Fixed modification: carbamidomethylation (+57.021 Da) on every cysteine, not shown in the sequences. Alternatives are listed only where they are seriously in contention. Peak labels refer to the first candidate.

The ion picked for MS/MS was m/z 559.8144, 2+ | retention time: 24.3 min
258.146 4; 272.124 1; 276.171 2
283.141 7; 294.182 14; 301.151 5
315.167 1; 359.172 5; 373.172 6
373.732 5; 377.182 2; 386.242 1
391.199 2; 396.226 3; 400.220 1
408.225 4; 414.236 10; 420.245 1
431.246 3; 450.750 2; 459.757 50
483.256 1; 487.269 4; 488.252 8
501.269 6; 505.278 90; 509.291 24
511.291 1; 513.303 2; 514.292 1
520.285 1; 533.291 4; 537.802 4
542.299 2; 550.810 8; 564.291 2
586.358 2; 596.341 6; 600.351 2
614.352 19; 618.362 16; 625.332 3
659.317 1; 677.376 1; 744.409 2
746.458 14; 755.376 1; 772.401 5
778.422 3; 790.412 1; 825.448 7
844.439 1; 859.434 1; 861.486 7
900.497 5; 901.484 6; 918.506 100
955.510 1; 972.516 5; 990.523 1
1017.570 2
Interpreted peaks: 258.146 [b3]; 272.124 [VGD internal]; 276.171 [y2-H2O]; 294.182 [y2]; 301.151 [GDK internal]; 359.172 [PNF internal]; 373.172 [b4]; 373.732 [y6 2+]; 391.199 [y3-NH3]; 400.220 [VGDK internal]; 408.225 [y3]; 414.236 [GDKI internal]; 431.246 [y7 2+]; 450.750 [y8-H2O 2+]; 459.757 [y8 2+]; 483.256 [b5-H2O]; 487.269 [y4-H2O]; 488.252 [y4-NH3]; 501.269 [b5]; 505.278 [y4]; 509.291 [y9 2+]; 550.810 [prec-H2O 2+]; 586.358 [a6]; 596.341 [b6-H2O]; 614.352 [b6]; 618.362 [y5]; 746.458 [y6]; 825.448 [b8]; 861.486 [y7]; 900.497 [y8-H2O]; 901.484 [y8-NH3]; 918.506 [y8]; 972.516 [b9]; 1017.570 [y9]
Likeliest peptide: TVGDKIPNFK (almost certain)
Chemical formula: C51H83N13O15; Theoretical neutral mass: 1117.6132 Da; Explained intensity: 89%; Bonds covered: 9 of 9; Protein match: Alkyl hydroperoxide reductase C (ahpC, Q1DC07); Protein positions: 3-12; Precursor neutral mass: 1117.614 Da; Cleavage: one end was not made by the enzyme

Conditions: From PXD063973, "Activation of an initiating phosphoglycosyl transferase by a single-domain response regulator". Organism(s): Myxococcus xanthus DK 1622. The sample: strain: DK1622 background; material: cells. The proteins had been digested by trypsin. Instrument = Orbitrap Exploris 480; fragmentation = HCD.